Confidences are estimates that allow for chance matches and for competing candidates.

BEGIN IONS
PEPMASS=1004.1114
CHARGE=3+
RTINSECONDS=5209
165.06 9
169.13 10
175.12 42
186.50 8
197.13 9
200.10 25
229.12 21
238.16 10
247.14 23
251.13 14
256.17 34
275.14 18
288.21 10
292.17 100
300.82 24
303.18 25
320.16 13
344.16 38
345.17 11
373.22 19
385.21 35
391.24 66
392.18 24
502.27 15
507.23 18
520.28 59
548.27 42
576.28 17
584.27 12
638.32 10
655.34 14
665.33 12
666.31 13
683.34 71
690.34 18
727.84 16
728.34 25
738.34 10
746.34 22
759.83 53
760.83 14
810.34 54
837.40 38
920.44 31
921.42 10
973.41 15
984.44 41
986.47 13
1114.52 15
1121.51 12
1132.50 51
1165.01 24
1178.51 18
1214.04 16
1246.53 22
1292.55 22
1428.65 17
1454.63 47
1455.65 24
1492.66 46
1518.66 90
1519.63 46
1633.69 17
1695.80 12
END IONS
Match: YKVEYPVM(+15.99)YSTDPENGHM(+15.99)FNC(+57.02)IQR
Confidence: almost certain
Other possibilities: n/a
Modified residues: oxidation on M8, oxidation on M18 and carbamidomethylation on C21; Molecular formula: C131H192N34O42S3; Monoisotopic mass: 3009.3096 Da; Error: +0.9 ppm; Bonds covered: 15 of 23; Taxon: Rattus norvegicus; Observed mass: 3009.312 Da; Order not fixed by the main ion series: Y1-K2, P6-T11, P13-E14, C21-I22
Peak annotations:
169.13 → int(PV-CO)
175.12 → y1
197.13 → int(PV)
229.12 → int(VE)
275.14 → b2-NH3
292.17 → b2
303.18 → y2
344.16 → int(PVM(+15.99))
373.22 → b3-H2O
391.24 → b3
392.18 → int(VEY)
502.27 → b4-H2O
507.23 → int(YPVM(+15.99))
520.28 → b4
576.28 → y4
655.34 → a5
665.33 → b5-H2O
666.31 → b5-NH3
683.34 → b5
690.34 → y5
759.83 → y12++
837.40 → y6
920.44 → y7-CH4SO
984.44 → y7
1114.52 → y9-CH4SO
1121.51 → y8
1178.51 → y9
1292.55 → y10
1492.66 → b12
1518.66 → y12
1633.69 → y13

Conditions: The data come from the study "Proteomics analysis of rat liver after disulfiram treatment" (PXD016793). The sample was sourced from Rattus norvegicus. The sample: strain: Sprague-Dawley; material: liver; treatment: none (standard diet alone); dose: 0 mg/kg body weight; medium: standard diet; time: 12 weeks. Protease used: trypsin. Fragmentation was carried out by HCD, with Q Exactive as the instrument.